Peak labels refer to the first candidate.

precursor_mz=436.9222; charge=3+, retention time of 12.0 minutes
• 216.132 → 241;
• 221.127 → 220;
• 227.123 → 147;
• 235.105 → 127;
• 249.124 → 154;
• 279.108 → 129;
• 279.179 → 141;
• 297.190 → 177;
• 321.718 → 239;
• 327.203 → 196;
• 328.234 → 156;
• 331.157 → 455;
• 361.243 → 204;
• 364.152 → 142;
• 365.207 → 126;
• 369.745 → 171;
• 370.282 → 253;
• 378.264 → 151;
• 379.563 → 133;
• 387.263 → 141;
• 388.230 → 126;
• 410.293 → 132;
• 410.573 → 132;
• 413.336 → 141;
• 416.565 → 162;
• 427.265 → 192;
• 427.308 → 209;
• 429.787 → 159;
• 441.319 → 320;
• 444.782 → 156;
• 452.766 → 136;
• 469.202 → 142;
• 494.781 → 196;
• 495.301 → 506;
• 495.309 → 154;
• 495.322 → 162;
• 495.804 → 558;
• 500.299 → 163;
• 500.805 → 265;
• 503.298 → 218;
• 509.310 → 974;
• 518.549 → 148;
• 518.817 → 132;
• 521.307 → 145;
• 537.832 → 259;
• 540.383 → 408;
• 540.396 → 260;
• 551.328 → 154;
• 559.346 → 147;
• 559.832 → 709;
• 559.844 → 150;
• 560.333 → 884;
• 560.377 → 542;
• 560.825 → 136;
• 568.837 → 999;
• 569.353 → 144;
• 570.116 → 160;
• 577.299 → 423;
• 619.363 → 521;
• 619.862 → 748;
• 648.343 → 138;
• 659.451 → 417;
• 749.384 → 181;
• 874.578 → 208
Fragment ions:
361.24 → y3 +KLT
560.38 → y5 +AK
659.45 → y6 +V
874.58 → y8 +SK
495.30 → y9++ +D
568.84 → y10++ +F
379.56 → y10+++
619.36 → y11++ +T
749.38 → b7
321.72 → y6-NH3++
559.83 → y10-H2O++
560.33 → y10-NH3++
328.23 → internal AKK
364.15 → internal TFD
370.28 → internal KKL
441.32 → internal AKKL
495.80 → y9++ isotope
619.86 → y11++ isotope
Sequence: ATFDSKVAKKLT
ID confidence: 99%
Lower-ranked matches: none
PTMs: none; Chemical formula: C59H101N15O18; Protein match: Calsequestrin-1 (Casq1, O09165); Location: 212-223; Protein's organism: Mus musculus; Precursor neutral mass: 1307.745 Da; Order not fixed by the main ion series: S5-K6, A8-K9, K10-T12

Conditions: The sample derives from Mus musculus. Recorded for this sample: material: muscle; extract: endogenous peptide extract. The peptides were not produced by a protease digestion step. Mass spectrometer used: timsTOF HT.